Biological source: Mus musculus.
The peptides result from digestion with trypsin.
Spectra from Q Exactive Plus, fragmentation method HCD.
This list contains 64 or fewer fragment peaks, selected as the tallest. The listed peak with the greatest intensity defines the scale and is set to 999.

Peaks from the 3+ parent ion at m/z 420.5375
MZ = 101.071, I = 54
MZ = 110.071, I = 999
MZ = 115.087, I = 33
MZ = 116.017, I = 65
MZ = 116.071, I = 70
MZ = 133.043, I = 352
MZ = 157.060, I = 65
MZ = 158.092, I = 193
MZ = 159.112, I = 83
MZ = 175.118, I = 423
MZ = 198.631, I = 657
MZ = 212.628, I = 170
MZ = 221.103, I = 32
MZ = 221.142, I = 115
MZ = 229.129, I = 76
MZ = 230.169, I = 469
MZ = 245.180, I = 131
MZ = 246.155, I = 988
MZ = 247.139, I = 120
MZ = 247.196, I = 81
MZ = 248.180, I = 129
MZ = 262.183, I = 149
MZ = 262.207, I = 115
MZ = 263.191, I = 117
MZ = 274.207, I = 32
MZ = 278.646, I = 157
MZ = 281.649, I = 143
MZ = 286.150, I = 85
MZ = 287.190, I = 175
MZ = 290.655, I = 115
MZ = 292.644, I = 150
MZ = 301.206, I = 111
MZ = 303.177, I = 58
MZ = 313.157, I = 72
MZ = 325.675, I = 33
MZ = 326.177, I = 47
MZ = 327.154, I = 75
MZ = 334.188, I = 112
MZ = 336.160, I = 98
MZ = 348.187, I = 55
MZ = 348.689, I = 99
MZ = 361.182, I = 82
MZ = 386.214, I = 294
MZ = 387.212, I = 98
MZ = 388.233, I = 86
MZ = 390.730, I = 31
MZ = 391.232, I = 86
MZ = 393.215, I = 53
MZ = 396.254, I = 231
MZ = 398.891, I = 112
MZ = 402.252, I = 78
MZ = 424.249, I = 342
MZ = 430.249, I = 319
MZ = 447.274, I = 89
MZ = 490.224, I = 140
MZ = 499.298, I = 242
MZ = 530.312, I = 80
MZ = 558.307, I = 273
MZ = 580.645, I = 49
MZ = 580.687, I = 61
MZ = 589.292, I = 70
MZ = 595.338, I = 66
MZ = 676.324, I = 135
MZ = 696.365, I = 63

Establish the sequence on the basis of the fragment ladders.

The precursor ion at m/z 420.5375 carries charge 3+, so its neutral mass is 1258.591 Da.

We read the y series from the C-terminus, starting from water plus a proton (19.018):
y1 175.118: +156.100 = R
y2 246.155: +71.037 = A
y3 361.182: +115.027 = D
y4 490.224: +129.042 = E
y5 589.292: +99.068 = V
y6 676.324: +87.032 = S
MH+ minus the last y ion: 583.27 = an unread stretch

b-ion series, N-terminus onward, starting at 1.007 (a proton):
b1 287.190: +286.183 = G with the terminal +229.16
b2 424.249: +137.059 = H

From b 424.249, y 676.324 and the neutral mass: 160.03 = C(+57.02)

The peptide matched here is (tmt)-GHC(cam)SVEDAR; its mass is calculated as 1258.593 Da.

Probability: 0.99
Marked peaks:
imm. H	110.071
imm. C(cam)	133.043
y1-17	158.092
y1	175.118
b2^2	212.628
y2-17	229.129
cleaved tag	230.169
y2	246.155
b1	287.190
b3^2	292.644
b4-18^2	327.154
b4^2	336.160
y3	361.182
a2	396.254
b2	424.249
y4	490.224
y5	589.292
y6	676.324